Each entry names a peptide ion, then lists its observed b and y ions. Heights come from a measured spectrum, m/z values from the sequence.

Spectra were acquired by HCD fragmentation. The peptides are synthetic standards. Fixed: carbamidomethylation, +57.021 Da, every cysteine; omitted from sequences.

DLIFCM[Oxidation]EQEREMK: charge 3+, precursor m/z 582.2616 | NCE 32
| 147.113 | 190 | = y1,
| 229.118 | 549 | = b2,
| 278.153 | 180 | = y2,
| 342.202 | 80 | = b3,
| 548.742 | 90 | = y8^2,
| 563.297 | 100 | = y4,
| 628.757 | 480 | = y9^2,
| 692.340 | 80 | = y5,
| 702.291 | 999 | = y10^2,
| 758.833 | 450 | = y11^2,
| 820.398 | 100 | = y6,
| 949.441 | 110 | = y7,
| 1096.476 | 80 | = y8,
| 1256.507 | 40 | = y9

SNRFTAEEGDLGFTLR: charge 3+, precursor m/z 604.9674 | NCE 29
| 175.119 | 100 | = y1,
| 202.082 | 20 | = b2,
| 288.203 | 40 | = y2,
| 353.716 | 30 | = y6^2,
| 358.183 | 40 | = b3,
| 389.251 | 120 | = y3,
| 403.693 | 60 | = b7^2,
| 468.215 | 50 | = b8^2,
| 496.725 | 20 | = b9^2,
| 505.252 | 40 | = b4,
| 536.319 | 190 | = y4,
| 554.239 | 80 | = b10^2,
| 593.341 | 999 | = y5,
| 606.299 | 100 | = b5,
| 677.337 | 180 | = b6,
| 706.425 | 220 | = y6,
| 806.379 | 260 | = b7,
| 821.452 | 100 | = y7,
| 878.473 | 200 | = y8,
| 935.422 | 60 | = b8,
| 992.443 | 40 | = b9,
| 1007.516 | 90 | = y9,
| 1107.470 | 280 | = b10,
| 1136.558 | 20 | = y10,
| 1277.576 | 20 | = b12

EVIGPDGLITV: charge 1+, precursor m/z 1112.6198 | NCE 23
| 399.224 | 30 | = b4,
| 496.277 | 30 | = b5,
| 611.304 | 70 | = b6,
| 668.325 | 100 | = b7,
| 714.403 | 160 | = y7,
| 771.425 | 609 | = y8,
| 781.409 | 629 | = b8,
| 884.509 | 290 | = y9,
| 894.493 | 999 | = b9,
| 995.541 | 350 | = b10

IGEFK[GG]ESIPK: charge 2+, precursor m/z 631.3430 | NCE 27
| 147.113 | 120 | = y1,
| 171.113 | 80 | = b2,
| 244.166 | 999 | = y2,
| 300.155 | 160 | = b3,
| 357.250 | 60 | = y3,
| 444.282 | 90 | = y4,
| 481.769 | 120 | = y7^2,
| 546.290 | 100 | = y8^2,
| 573.324 | 170 | = y5,
| 574.801 | 410 | = y9^2,
| 689.362 | 90 | = b5,
| 815.462 | 240 | = y6,
| 818.404 | 80 | = b6,
| 905.436 | 210 | = b7,
| 962.531 | 240 | = y7,
| 1018.520 | 470 | = b8,
| 1091.573 | 100 | = y8,
| 1148.595 | 330 | = y9

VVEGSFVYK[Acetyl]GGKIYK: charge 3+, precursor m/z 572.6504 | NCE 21
| 199.144 | 140 | = b2,
| 328.187 | 10 | = b3,
| 499.787 | 10 | = y8^2,
| 622.856 | 10 | = y10^2,
| 665.398 | 10 | = y6,
| 666.372 | 20 | = y11^2,
| 694.882 | 150 | = y12^2,
| 759.404 | 999 | = y13^2,
| 808.938 | 160 | = y14^2,
| 998.567 | 20 | = y8

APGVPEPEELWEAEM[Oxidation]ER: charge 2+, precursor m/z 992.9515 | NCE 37
| 169.097 | 360 | = b2,
| 175.119 | 140 | = y1,
| 226.119 | 999 | = b3,
| 304.162 | 50 | = y2,
| 325.187 | 270 | = b4,
| 451.197 | 50 | = y3,
| 551.282 | 30 | = b6,
| 580.240 | 50 | = y4,
| 651.277 | 130 | = y5,
| 717.814 | 70 | = y11^2,
| 780.319 | 120 | = y6,
| 966.399 | 190 | = y7,
| 1079.483 | 70 | = y8,
| 1208.525 | 70 | = y9,
| 1337.568 | 30 | = y10,
| 1434.621 | 150 | = y11,
| 1563.663 | 10 | = y12,
| 1660.716 | 100 | = y13

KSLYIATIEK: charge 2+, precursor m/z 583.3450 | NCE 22
| 147.113 | 221 | = y1,
| 216.134 | 156 | = b2,
| 276.155 | 143 | = y2,
| 329.218 | 104 | = b3,
| 389.239 | 65 | = y3,
| 490.287 | 91 | = y4,
| 492.282 | 104 | = b4,
| 561.324 | 221 | = y5,
| 605.366 | 130 | = b5,
| 674.408 | 208 | = y6,
| 676.403 | 52 | = b6,
| 837.472 | 208 | = y7,
| 890.535 | 104 | = b8,
| 950.556 | 246 | = y8,
| 1019.577 | 234 | = b9,
| 1037.588 | 999 | = y9

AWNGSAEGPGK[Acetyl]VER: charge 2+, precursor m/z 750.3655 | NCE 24
| 175.119 | 80 | = y1,
| 258.124 | 400 | = b2,
| 304.162 | 130 | = y2,
| 372.167 | 130 | = b3,
| 403.230 | 210 | = y3,
| 429.188 | 100 | = b4,
| 516.220 | 70 | = b5,
| 536.275 | 20 | = y10^2,
| 564.786 | 20 | = y11^2,
| 573.336 | 30 | = y4,
| 587.257 | 70 | = b6,
| 621.807 | 370 | = y12^2,
| 630.357 | 30 | = y5,
| 714.847 | 100 | = y13^2,
| 716.300 | 140 | = b7,
| 727.410 | 440 | = y6,
| 773.321 | 80 | = b8,
| 784.431 | 999 | = y7,
| 913.474 | 579 | = y8,
| 927.396 | 10 | = b10,
| 984.511 | 480 | = y9,
| 1071.543 | 230 | = y10,
| 1097.501 | 60 | = b11,
| 1128.564 | 450 | = y11,
| 1196.569 | 40 | = b12,
| 1242.607 | 430 | = y12,
| 1325.612 | 30 | = b13

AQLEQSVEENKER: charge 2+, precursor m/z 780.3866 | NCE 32
| 175.119 | 174 | = y1,
| 200.103 | 999 | = b2,
| 304.162 | 101 | = y2,
| 313.187 | 261 | = b3,
| 432.257 | 58 | = y3,
| 442.230 | 159 | = b4,
| 495.746 | 43 | = y8^2,
| 546.299 | 145 | = y4,
| 559.775 | 130 | = y9^2,
| 570.288 | 58 | = b5,
| 624.297 | 159 | = y10^2,
| 657.320 | 58 | = b6,
| 675.342 | 159 | = y5,
| 680.839 | 333 | = y11^2,
| 744.868 | 43 | = y12^2,
| 804.385 | 434 | = y6,
| 903.453 | 246 | = y7,
| 990.485 | 622 | = y8,
| 1118.544 | 405 | = y9,
| 1247.586 | 449 | = y10,
| 1360.670 | 304 | = y11

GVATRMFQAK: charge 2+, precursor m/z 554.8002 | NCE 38
| 147.113 | 999 | = y1,
| 157.097 | 669 | = b2,
| 218.150 | 539 | = y2,
| 228.134 | 170 | = b3,
| 308.665 | 30 | = b6^2,
| 329.182 | 290 | = b4,
| 346.208 | 90 | = y3,
| 441.237 | 50 | = y7^2,
| 476.755 | 130 | = y8^2,
| 485.283 | 380 | = b5,
| 493.277 | 110 | = y4,
| 526.289 | 60 | = y9^2,
| 616.324 | 340 | = b6,
| 624.317 | 310 | = y5,
| 763.392 | 719 | = b7,
| 780.419 | 440 | = y6,
| 881.466 | 240 | = y7,
| 891.451 | 759 | = b8,
| 952.503 | 909 | = y8,
| 962.488 | 220 | = b9

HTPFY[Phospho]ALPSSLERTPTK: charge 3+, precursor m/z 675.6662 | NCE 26
| 147.113 | 50 | = y1,
| 239.114 | 460 | = b2,
| 301.685 | 30 | = y5^2,
| 345.213 | 40 | = y3,
| 363.636 | 10 | = b5^2,
| 399.155 | 20 | = b6^2,
| 466.264 | 10 | = y8^2,
| 558.306 | 350 | = y10^2,
| 726.265 | 10 | = b5,
| 731.405 | 40 | = y6,
| 790.369 | 10 | = b13^2,
| 797.302 | 80 | = b6,
| 844.489 | 20 | = y7,
| 893.942 | 999 | = y15^2,
| 910.386 | 140 | = b7,
| 939.943 | 30 | = b16^2,
| 944.466 | 80 | = y16^2,
| 1018.553 | 30 | = y9,
| 1115.605 | 150 | = y10